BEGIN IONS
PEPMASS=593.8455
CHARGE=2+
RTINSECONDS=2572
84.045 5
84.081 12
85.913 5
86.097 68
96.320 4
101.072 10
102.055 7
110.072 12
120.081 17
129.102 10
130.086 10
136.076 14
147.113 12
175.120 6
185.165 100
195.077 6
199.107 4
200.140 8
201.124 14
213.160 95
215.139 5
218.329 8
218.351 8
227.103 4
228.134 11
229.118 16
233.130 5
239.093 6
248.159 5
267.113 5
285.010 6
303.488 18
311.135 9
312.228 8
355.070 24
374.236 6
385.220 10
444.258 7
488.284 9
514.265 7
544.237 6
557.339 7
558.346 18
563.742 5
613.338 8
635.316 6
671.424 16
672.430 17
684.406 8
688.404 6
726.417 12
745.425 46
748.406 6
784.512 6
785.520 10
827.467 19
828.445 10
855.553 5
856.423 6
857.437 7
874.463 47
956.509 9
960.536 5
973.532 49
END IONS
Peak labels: 84.045 is E-H2O immonium | 84.081 is K-NH3 immonium | 86.097 is L/I immonium | 102.055 is E immonium | 110.072 is H immonium | 120.081 is F immonium | 129.102 is y1-H2O+ | 130.086 is y1-NH3+ | 147.113 is y1+ | 185.165 is a2+ | 201.124 is int VE-CO | 213.160 is b2+ | 215.139 is int TL | 229.118 is int VE | 248.159 is y2+ | 385.220 is y3+ | 514.265 is y4+ | 613.338 is y5+ | 726.417 is y6+ | 827.467 is y7+
Leading candidate: VLFTLVEHTK
Match probability: 99%
Other candidates: none
Mods: none | Formula: C56H91N13O15 | Calculated mass: 1185.6758 Da | Error: +0.6 ppm | Explained intensity: 48% | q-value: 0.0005 | Protein's organism: Drosophila melanogaster | Order not shown by the fragments: V1-L2

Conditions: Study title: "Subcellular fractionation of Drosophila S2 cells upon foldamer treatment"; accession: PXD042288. Sample: Drosophila melanogaster. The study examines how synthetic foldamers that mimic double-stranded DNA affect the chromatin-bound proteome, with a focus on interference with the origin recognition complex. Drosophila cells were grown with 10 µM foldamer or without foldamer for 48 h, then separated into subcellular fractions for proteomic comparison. Experimental condition: material: cultured cells; medium: Schneider's Drosophila medium; time: 48 h. Protein digestion was performed with trypsin. MS2 spectra: HCD, acquired on Q Exactive HF.